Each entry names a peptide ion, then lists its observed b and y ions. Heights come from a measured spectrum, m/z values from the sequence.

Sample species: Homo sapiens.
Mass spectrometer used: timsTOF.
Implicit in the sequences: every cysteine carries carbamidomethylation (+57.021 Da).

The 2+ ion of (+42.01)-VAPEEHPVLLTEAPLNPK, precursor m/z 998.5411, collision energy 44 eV
[244.166,93.7] <y2>
[568.261,64.2] <b5>
[568.345,70.5] <y5>
[639.382,34.7] <y6>
[705.320,65.3] <b6>
[768.425,93.7] <y7>
[869.473,74.8] <y8>
[901.441,80.0] <b8>
[982.557,49.5] <y9>
[1014.525,79.0] <b9>
[1095.641,65.3] <y10>
[1127.609,75.8] <b10>
[1228.657,87.4] <b11>
[1291.762,44.2] <y12>
[1357.700,100.0] <b12>
[1428.821,34.7] <y13>

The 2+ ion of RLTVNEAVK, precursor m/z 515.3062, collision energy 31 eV
[246.181,7.8] <y2>
[270.192,6.5] <b2>
[317.218,7.5] <y3>
[371.240,10.0] <b3>
[446.261,3.9] <y4>
[470.309,8.8] <b4>
[560.304,14.9] <y5>
[584.352,15.0] <b5>
[659.372,14.4] <y6>
[713.394,49.8] <b6>
[760.420,12.9] <y7>
[784.431,100.0] <b7>
[873.504,10.7] <y8>
[883.500,24.8] <b8>

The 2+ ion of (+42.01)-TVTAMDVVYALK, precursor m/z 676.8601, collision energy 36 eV
[243.134,27.6] <b2>
[260.197,6.1] <y2>
[331.234,13.5] <y3>
[344.182,11.2] <b3>
[415.219,8.8] <b4>
[494.297,46.5] <y4>
[546.259,6.3] <b5>
[593.366,2.4] <y5>
[661.286,7.6] <b6>
[692.434,17.0] <y6>
[760.355,8.3] <b7>
[807.461,35.5] <y7>
[859.423,6.0] <b8>
[938.502,55.8] <y8>
[1009.539,49.9] <y9>
[1022.486,3.3] <b9>
[1110.586,100.0] <y10>
[1209.655,9.0] <y11>

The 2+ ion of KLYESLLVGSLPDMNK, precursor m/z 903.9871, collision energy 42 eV
[242.186,48.0] <b2>
[261.156,48.7] <y2>
[392.196,25.0] <y3>
[405.250,39.2] <b3>
[507.223,86.5] <y4>
[534.292,89.2] <b4>
[604.276,80.4] <y5>
[621.324,97.3] <b5>
[717.360,50.7] <y6>
[734.408,45.9] <b6>
[804.392,50.0] <y7>
[847.492,100.0] <b7>
[861.413,53.4] <y8>
[946.561,62.8] <b8>
[960.482,32.4] <y9>
[1003.582,27.0] <b9>
[1073.566,29.7] <y10>
[1090.614,24.3] <b10>
[1186.650,49.3] <y11>
[1203.698,43.2] <b11>
[1273.682,35.1] <y12>
[1565.788,43.9] <y14>

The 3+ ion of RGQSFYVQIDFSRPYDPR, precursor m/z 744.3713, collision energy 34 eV
[272.172,100.0] <y2>
[419.714,17.7] <b7^2>
[519.262,17.3] <y8^2>
[576.289,13.1] <b5>
[576.775,13.1] <y9^2>
[647.315,5.5] <y5>
[714.849,17.5] <b12^2>
[739.352,21.0] <b6>
[792.900,9.4] <b13^2>
[838.421,12.0] <b7>
[901.947,17.7] <y14^2>
[945.463,9.6] <y15^2>
[966.479,10.9] <b8>
[980.471,73.8] <b16^2>
[1038.003,11.4] <y17^2>
[1152.543,14.6] <y9>
[1194.590,5.2] <b10>
[1492.754,19.2] <y12>

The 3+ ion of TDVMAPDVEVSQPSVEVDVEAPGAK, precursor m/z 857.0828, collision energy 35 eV
[557.293,100.0] <y11^2>
[615.281,60.8] <b6>
[920.470,51.0] <y18^2>
[977.984,81.7] <y19^2>
[1057.487,27.4] <b10>
[1425.722,43.1] <y14>